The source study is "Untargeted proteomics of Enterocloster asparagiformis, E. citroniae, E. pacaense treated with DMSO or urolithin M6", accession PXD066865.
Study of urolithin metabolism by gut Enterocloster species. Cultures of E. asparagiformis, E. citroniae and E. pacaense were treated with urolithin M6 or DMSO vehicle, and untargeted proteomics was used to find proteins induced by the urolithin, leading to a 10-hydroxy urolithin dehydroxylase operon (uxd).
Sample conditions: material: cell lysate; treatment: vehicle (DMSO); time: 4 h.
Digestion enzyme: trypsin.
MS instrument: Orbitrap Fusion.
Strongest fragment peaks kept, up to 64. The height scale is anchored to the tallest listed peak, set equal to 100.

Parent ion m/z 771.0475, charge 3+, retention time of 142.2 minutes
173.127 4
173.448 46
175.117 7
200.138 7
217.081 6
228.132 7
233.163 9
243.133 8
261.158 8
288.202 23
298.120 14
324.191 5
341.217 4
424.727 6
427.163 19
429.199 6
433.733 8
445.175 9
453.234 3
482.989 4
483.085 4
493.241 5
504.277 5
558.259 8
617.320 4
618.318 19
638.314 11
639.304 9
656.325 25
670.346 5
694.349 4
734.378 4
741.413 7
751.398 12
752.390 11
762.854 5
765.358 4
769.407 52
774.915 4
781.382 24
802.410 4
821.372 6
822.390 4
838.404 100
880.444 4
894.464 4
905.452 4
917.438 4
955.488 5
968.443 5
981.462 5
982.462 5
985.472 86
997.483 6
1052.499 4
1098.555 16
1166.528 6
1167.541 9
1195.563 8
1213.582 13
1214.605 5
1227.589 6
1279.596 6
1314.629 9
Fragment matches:
175.117 y1
200.138 a2
217.081 internal SE
228.132 b2
233.163 internal LF-CO
243.133 internal IE
261.158 internal LF
288.202 y2
324.191 b3-NH3
341.217 b3
429.199 internal IEAD
445.175 internal PMSE
453.234 b4-NH3
493.241 y8(2+)
504.277 y4
558.259 internal PMSEL
618.318 y5
638.314 b6-H2O
639.304 b6-NH3
656.325 b6
741.413 a7
751.398 b7-H2O
752.390 b7-NH3
762.854 y13-H2O(2+)
769.407 b7
781.382 y6
821.372 y7-NH3
838.404 y7
968.443 y8-NH3
985.472 y8
1098.555 y9
1195.563 b11-H2O
1213.582 b11
1227.589 y10
1314.629 y11
Ranking:
* QVIEADIPMSELFGYNTDLR - almost certain
Modifications: none
Precursor error: +0.2 ppm
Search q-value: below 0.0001
Neutral mass: 2310.121 Da